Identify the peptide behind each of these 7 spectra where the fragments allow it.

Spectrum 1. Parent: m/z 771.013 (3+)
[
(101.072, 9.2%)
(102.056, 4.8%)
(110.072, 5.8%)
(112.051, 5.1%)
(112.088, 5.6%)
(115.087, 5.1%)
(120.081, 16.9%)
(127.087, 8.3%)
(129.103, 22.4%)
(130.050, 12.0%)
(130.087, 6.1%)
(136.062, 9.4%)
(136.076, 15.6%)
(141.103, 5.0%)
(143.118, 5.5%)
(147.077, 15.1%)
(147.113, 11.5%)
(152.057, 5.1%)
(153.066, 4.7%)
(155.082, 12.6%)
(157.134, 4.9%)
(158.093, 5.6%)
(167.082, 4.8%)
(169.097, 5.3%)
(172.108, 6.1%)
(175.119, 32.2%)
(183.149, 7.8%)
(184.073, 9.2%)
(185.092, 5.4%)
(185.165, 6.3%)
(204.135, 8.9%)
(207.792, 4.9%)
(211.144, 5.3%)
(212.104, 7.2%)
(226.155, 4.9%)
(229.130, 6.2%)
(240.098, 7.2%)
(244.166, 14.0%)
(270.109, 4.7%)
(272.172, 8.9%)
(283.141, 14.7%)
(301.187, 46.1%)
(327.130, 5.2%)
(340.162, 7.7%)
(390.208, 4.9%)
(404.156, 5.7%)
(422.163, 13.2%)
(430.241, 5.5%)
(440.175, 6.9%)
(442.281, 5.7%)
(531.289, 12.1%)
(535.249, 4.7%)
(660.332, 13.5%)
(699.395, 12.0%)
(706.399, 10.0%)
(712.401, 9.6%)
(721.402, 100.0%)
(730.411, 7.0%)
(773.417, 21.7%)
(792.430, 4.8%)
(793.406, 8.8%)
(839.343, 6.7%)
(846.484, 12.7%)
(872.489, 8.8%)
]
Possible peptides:
1. RGT[+79.9663]FDS[+79.9663]LYGPGQVIETGPTR (0.60)
2. RGT[+79.9663]FDSLY[+79.9663]GPGQVIETGPTR (0.20)
3. RGTFDS[+79.9663]LY[+79.9663]GPGQVIETGPTR (0.10)
Species: Neurospora crassa
Interpreted peaks (first sequence):
imm. Q: 101.07
imm. E: 102.06
imm. R-NH3: 112.09
imm. F: 120.08
imm. Y: 136.08
y1-NH3: 158.09
y1: 175.12
y4: 430.24
y5: 531.29
y6: 660.33
y7: 773.42
b7-H3PO4: 839.34
y8: 872.49

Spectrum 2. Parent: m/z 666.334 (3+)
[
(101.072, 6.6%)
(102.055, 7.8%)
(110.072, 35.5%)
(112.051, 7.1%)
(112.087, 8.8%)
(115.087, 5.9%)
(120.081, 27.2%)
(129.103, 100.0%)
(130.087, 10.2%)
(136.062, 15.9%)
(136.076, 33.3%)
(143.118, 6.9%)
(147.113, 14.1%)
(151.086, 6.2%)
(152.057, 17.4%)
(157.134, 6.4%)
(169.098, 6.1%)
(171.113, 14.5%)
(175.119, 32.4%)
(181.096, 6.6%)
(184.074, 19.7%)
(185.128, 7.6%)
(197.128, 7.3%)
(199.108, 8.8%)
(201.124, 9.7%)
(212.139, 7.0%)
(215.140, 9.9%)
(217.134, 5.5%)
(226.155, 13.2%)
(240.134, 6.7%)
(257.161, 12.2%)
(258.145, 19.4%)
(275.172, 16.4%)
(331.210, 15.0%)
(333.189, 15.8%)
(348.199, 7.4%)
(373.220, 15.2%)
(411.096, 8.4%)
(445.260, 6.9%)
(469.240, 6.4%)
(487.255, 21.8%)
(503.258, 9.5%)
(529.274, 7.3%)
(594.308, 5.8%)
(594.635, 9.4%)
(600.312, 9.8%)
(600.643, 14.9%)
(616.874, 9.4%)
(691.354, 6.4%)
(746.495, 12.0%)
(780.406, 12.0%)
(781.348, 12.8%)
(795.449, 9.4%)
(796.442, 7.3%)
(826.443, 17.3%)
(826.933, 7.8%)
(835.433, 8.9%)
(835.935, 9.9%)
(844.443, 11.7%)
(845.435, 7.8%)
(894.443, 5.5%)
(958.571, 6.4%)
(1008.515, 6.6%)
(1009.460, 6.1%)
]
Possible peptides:
1. KTPPIHVNGEPTVSS[+79.9663]PTR (0.60)
2. KTPPIHVNGEPTVS[+79.9663]SPTR (0.25)
Species: Neurospora crassa
Interpreted peaks (first sequence):
imm. E: 102.06
imm. H: 110.07
imm. R-NH3: 112.09
y1: 175.12
b2-H2O: 212.14
y3: 373.22
y5-H3PO4: 529.27
y8-H3PO4: 826.44
y16-H3PO4++: 835.43
y16-H3PO4++ M+1: 835.94

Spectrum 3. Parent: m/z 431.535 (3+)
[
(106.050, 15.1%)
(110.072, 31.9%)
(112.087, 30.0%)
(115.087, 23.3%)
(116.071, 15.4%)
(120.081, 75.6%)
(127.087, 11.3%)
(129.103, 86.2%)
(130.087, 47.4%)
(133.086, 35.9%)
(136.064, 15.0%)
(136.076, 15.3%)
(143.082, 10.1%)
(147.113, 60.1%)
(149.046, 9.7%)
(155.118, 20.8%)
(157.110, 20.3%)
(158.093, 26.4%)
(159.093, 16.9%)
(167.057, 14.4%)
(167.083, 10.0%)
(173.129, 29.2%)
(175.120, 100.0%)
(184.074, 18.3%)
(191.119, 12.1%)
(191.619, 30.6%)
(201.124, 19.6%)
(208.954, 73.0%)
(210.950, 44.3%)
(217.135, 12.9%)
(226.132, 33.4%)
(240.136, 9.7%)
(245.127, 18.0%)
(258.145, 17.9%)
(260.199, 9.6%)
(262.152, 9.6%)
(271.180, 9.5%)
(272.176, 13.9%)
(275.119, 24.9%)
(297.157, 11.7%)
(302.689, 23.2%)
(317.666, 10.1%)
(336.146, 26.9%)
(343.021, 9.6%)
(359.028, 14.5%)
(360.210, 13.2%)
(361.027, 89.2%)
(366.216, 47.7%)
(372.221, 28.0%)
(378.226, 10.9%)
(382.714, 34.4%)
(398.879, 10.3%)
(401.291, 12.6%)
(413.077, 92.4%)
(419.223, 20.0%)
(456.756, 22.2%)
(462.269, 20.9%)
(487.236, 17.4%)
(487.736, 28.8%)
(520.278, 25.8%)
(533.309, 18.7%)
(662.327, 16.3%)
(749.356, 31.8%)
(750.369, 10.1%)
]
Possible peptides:
1. RRS[+79.9663]S[+79.9663]LASLSR (0.99)
Species: Neurospora crassa
Order not fixed by the main ion series: S3-L5, S7-L8
Interpreted peaks:
imm. R-NH3: 112.09
b2++: 157.11
y1-NH3: 158.09
y1: 175.12
b3-H3PO4++: 191.62
y2-NH3: 245.13
y2: 262.15
b4-H3PO4++: 275.12
p-H3PO4+++: 398.88
y4: 462.27
y5: 533.31

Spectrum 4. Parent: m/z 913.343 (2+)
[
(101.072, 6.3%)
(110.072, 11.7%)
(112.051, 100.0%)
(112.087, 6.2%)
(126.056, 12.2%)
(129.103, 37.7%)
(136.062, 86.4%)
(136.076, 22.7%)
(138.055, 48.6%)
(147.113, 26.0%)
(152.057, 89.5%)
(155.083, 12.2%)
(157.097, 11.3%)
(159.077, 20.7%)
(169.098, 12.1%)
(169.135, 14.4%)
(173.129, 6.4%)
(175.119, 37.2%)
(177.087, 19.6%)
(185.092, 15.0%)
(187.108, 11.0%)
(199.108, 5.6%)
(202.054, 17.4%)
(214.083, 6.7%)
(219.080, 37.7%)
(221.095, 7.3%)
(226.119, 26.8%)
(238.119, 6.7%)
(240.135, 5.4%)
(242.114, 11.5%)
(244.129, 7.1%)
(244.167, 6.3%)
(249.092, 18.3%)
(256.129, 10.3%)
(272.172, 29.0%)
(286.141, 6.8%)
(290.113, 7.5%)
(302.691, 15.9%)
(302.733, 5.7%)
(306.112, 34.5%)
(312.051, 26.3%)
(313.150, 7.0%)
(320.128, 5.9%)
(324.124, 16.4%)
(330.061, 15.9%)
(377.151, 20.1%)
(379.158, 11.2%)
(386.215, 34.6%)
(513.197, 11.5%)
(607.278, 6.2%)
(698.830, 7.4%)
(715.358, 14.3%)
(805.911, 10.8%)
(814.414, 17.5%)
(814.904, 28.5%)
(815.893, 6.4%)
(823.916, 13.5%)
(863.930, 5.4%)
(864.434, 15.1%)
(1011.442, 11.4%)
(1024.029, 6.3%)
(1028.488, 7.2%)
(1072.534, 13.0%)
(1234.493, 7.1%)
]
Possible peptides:
1. VGSYAEDGGS[+79.9663]DVDVAM[+15.9949]TG (0.85)
Species: Neurospora crassa
Order not fixed by the main ion series: V1-G2, Y4-E6, D7-A15, T17-G18
Interpreted peaks:
a2: 129.10
imm. Y: 136.08
b2: 157.10
y2-H2O: 159.08
y2: 177.09
b3-H2O: 226.12
b3: 244.13
y3-H2O: 306.11
y3: 324.12
y4-H2O: 377.15
b6: 607.28
b13-H3PO4: 1234.49

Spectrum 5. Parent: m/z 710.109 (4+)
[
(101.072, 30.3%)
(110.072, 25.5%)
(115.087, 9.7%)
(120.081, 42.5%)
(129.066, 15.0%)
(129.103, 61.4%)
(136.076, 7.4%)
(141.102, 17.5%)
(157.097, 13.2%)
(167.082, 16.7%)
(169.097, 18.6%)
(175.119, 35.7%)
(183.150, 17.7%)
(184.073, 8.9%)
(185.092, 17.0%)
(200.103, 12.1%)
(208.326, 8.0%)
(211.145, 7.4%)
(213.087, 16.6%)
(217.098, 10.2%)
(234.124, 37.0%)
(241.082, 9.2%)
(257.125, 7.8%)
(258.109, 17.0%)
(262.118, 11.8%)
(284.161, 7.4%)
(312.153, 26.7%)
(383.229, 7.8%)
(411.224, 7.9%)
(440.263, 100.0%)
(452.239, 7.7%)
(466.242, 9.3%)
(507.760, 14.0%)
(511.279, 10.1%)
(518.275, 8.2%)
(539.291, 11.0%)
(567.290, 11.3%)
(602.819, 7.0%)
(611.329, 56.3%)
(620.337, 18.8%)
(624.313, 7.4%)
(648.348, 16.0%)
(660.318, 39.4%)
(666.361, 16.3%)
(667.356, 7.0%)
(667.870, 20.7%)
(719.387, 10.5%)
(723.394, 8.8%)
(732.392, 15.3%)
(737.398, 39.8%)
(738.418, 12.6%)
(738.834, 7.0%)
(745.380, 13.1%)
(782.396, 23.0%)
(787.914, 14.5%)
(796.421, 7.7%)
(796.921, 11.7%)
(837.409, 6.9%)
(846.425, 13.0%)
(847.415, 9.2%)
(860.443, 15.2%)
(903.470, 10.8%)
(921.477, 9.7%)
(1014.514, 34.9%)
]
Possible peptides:
1. LSQHTVAPSVGAQELPSFGAPRS[+79.9663]PPAR (0.75)
2. LSQHTVAPSVGAQELPS[+79.9663]FGAPRSPPAR (0.25)
Species: Neurospora crassa
Interpreted peaks (first sequence):
imm. Q: 101.07
imm. H: 110.07
imm. F: 120.08
int(GA): 129.07
int(VG-CO): 129.10
int(AP-CO): 141.10
int(VG): 157.10
int(PS-H2O): 167.08
int(AP): 169.10
y1: 175.12
int(LP-CO): 183.15
int(PS): 185.09
int(AQ): 200.10
int(LP): 211.15
int(GAQ): 257.13
int(QE): 258.11
int(PSV): 284.16
b3-NH3: 312.15
y4: 440.26
b9-H2O++: 452.24
b4: 466.24
b11++: 539.29
b5: 567.29
y12-H3PO4++: 611.33
b6-H2O: 648.35
y12++: 660.32
b6: 666.36
y13-H3PO4++: 667.87
b7-H2O: 719.39
y14-H3PO4++: 732.39
b7: 737.40
y15-H3PO4++: 796.42
y15-H3PO4++ M+1: 796.92
y17-H3PO4++: 860.44
b9-H2O: 903.47
b9: 921.48

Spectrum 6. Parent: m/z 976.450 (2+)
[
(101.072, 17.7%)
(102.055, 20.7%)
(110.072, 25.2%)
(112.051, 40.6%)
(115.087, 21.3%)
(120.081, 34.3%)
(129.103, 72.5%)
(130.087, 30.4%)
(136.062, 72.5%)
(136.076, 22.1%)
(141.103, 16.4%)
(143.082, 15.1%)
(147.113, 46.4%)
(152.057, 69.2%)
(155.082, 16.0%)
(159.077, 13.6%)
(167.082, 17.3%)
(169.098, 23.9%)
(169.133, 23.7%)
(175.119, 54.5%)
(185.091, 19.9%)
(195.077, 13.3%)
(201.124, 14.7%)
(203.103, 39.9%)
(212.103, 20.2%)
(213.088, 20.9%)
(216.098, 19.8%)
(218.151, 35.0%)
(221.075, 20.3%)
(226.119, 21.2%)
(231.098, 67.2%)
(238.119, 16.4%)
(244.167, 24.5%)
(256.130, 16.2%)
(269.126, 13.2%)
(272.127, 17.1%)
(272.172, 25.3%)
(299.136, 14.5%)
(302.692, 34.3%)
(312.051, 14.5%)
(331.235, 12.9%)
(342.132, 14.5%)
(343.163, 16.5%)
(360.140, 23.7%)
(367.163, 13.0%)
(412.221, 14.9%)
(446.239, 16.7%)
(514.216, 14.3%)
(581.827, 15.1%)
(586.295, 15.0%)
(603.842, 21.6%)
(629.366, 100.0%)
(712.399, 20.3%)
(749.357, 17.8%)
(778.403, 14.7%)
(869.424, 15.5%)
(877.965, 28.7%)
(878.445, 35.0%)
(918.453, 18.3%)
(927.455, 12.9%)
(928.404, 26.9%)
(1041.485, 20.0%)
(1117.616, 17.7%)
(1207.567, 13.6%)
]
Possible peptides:
1. TEETATSAHLTT[+79.9663]PGGSLAK (0.90)
2. TEETATSAHLT[+79.9663]TPGGSLAK (0.10)
Species: Neurospora crassa
Order not fixed by the main ion series: T1-E2, T4-H9, T11-T12, P13-S16
Interpreted peaks (first sequence):
imm. E: 102.06
imm. H: 110.07
y1-H2O: 129.10
y1-NH3: 130.09
y1: 147.11
y2-NH3: 201.12
a2: 203.10
int(PGG): 212.10
b2-H2O: 213.09
y2: 218.15
b2: 231.10
int(PGGS): 299.14
y3: 331.24
b3-H2O: 342.13
b3: 360.14
int(PGGSL): 412.22
b5-H2O: 514.22
y7: 629.37
y8-H3PO4: 712.40
b9: 928.40
b10: 1041.49

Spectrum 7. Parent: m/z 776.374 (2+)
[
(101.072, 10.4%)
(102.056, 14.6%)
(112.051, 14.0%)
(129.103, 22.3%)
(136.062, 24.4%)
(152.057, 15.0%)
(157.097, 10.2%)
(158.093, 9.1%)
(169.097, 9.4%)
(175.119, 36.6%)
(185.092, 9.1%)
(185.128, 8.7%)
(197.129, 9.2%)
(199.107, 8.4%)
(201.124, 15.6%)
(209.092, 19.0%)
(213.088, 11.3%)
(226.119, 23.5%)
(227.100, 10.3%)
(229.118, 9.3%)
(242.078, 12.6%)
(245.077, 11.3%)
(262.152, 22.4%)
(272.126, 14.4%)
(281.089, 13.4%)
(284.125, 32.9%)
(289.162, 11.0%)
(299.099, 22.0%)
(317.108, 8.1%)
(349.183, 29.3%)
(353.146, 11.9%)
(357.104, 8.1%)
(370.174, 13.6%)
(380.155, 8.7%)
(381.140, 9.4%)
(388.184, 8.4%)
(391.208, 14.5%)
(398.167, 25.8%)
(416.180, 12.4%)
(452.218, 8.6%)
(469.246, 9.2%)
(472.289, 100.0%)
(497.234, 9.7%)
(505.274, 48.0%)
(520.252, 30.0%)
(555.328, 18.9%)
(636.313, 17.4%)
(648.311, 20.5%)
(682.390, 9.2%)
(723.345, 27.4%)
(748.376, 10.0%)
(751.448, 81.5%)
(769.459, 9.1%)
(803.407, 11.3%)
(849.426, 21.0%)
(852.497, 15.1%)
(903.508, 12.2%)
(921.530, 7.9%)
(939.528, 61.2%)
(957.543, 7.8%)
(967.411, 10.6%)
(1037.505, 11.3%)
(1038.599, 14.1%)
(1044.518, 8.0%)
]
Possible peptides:
1. VGDGSVSTPVT[+79.9663]PISR (0.99)
Species: Neurospora crassa
Order not fixed by the main ion series: V1-G2, G4-S5, S7-T8, P9-T11, P12-I13
Interpreted peaks:
a2: 129.10
b2: 157.10
y1-NH3: 158.09
y1: 175.12
int(PV): 197.13
int(TP): 199.11
int(IS): 201.12
y2: 262.15
b3: 272.13
int(VT[+79.9663]): 281.09
int(GDGS): 317.11
a5: 388.18
b5-H2O: 398.17
b5: 416.18
y4: 472.29
b6-H2O: 497.23
y5-H3PO4: 555.33
y7-H3PO4: 751.45
y7: 849.43
y8-H3PO4: 852.50
y9-H3PO4: 939.53
y9: 1037.51
y10-H3PO4: 1038.60

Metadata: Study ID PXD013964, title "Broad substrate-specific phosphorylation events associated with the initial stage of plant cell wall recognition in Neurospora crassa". The biological source of the sample is Neurospora crassa. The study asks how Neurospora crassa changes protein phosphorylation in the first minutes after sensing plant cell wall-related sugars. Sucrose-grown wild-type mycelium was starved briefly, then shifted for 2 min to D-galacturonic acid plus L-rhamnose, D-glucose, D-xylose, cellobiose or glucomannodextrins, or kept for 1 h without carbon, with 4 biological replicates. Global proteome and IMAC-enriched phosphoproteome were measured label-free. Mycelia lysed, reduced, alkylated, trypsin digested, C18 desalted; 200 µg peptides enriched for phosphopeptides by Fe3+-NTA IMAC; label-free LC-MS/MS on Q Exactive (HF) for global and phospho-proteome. Protein cleavage by trypsin.